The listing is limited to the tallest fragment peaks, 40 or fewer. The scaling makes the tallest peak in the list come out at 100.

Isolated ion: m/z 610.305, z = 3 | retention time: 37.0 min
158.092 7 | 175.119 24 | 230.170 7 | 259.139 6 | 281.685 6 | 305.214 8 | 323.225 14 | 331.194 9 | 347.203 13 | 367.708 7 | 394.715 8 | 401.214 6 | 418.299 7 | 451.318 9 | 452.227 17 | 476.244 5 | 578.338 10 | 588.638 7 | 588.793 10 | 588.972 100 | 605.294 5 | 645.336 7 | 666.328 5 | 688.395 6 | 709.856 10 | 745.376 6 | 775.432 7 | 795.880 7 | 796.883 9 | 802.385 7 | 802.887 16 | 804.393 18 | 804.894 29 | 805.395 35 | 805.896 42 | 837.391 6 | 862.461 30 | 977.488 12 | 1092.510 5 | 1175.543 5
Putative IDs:
#1 (+304.21)-ERM(+15.99)DDSSVLEATR | 0.99
Chemical formula: C67[13C]7H126N20[15N]2O29S | Theoretical neutral mass: 1827.8957 Da | Share of listed intensity explained: 41% | Bond coverage: 8 of 12 | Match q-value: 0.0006 | Measured neutral mass: 1827.893 Da | Residues the ladder does not order: E1-M3, V8-L9, A11-T12
Ions assigned: 158.092 [y1-NH3+], 175.119 [y1+], 259.139 [y2-NH3+], 305.214 [whole tag], 347.203 [y3+], 476.244 [y4+], 588.972 [parent-CH4SO+++], 688.395 [y6+], 775.432 [y7+], 862.461 [y8+], 977.488 [y9+], 1092.510 [y10+]

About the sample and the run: The sample derives from Homo sapiens. The digest was prepared with trypsin. Instrument = Orbitrap Exploris 480; fragmentation = HCD.